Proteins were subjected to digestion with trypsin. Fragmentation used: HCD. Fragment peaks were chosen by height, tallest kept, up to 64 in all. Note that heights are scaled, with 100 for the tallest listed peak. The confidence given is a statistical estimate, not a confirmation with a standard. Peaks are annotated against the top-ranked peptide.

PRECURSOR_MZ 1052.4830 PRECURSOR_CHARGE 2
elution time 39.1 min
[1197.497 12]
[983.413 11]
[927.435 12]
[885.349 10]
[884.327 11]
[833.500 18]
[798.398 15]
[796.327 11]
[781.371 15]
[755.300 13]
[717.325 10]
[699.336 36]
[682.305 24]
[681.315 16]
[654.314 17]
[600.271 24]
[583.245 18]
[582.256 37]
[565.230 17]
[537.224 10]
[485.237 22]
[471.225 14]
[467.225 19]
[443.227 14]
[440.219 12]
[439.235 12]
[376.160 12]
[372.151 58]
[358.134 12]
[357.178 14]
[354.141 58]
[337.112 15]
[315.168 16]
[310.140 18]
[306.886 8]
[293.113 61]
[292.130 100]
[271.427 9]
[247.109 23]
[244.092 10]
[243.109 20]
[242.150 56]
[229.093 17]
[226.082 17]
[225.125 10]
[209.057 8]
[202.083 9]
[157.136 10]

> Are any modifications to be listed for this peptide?
No modification to report.

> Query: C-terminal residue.
Y = tyrosine.

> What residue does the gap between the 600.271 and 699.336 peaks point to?
Delta = 99.065; match: valine (V) (residue mass 99.068).

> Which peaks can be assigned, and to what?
{"226.082": "b2-H2O", "229.093": "int(NN)", "242.150": "int(QI)", "243.109": "int(NQ)", "244.092": "b2", "292.130": "y2-H2O", "293.113": "y2-NH3", "310.140": "y2", "354.141": "b3-H2O", "357.178": "int(QID)", "358.134": "int(ENN)", "372.151": "b3", "376.160": "int(NNF)", "467.225": "b4-H2O", "485.237": "b4", "582.256": "b5-H2O", "583.245": "b5-NH3", "600.271": "b5", "681.315": "b6-H2O", "682.305": "b6-NH3", "699.336": "b6", "781.371": "b7-NH3", "798.398": "b7", "927.435": "b8"}

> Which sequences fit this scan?
ENQIDVVESYENNFLQY
How sure: 99%

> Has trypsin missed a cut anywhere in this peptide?
No missed cleavages.

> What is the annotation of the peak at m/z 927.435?
That peak, m/z 927.435, is b8: the first 8 residues (ENQIDVVE), charge 1+.